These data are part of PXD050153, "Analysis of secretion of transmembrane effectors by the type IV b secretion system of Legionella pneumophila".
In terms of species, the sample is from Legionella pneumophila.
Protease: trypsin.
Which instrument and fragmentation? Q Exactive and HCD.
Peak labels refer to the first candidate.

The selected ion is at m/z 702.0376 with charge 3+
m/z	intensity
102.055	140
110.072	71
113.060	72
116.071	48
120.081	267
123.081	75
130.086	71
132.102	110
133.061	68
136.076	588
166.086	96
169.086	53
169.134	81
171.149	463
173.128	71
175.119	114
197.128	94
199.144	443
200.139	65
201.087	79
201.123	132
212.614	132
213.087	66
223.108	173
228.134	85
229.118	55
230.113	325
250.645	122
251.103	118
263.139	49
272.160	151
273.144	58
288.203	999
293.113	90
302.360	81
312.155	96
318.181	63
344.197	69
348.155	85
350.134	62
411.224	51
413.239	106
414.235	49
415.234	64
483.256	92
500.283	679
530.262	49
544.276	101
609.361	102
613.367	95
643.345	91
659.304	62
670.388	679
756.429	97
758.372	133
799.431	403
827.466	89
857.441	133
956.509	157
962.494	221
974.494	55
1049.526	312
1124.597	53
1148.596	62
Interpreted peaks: y1+ +R 175.119; y2+ +I 288.203; y4+ +PD 500.283; y4++ 250.645; y5+ +I 613.367; y6+ +G 670.388; y7+ +E 799.431; y8+ +Y 962.494; y9+ +S 1049.526; y10+ +V 1148.596; b2+ +VV 199.144; b4+ +VD 413.239; b6+ +PV 609.361; b7+ +F 756.429; b8+ +A 827.466; b9+ +E 956.509; y4-NH3+ 483.256; b11-H2O+ 1124.597; a2+ 171.149; internal-PV-CO 169.134; internal-PV 197.128; internal-AE 201.087; internal-EV-CO 201.123; internal-DP 213.087; internal-SY-CO 223.108; internal-EV 229.118; internal-SY 251.103; internal-YE 293.113; internal-VDP 312.155; internal-VFA 318.181; internal-PVF 344.197; internal-FAE 348.155; internal-YEG 350.134; internal-VVDP 411.224; internal-PVFA 415.234; internal-PVFAE 544.276; internal-PVFAEV 643.345; E immonium 102.055; F immonium 120.081; Y immonium 136.076
Best candidate: VVVDPVFAEVSYEGIPDIR - confident
Mods: none
Formula: C97H150N22O30
Precursor error: +1.0 ppm
Share of listed intensity explained: 78%
Cleavages seen: 14 of 18
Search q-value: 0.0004
Order not shown by the fragments: V3-D4, P5-V6, P16-D17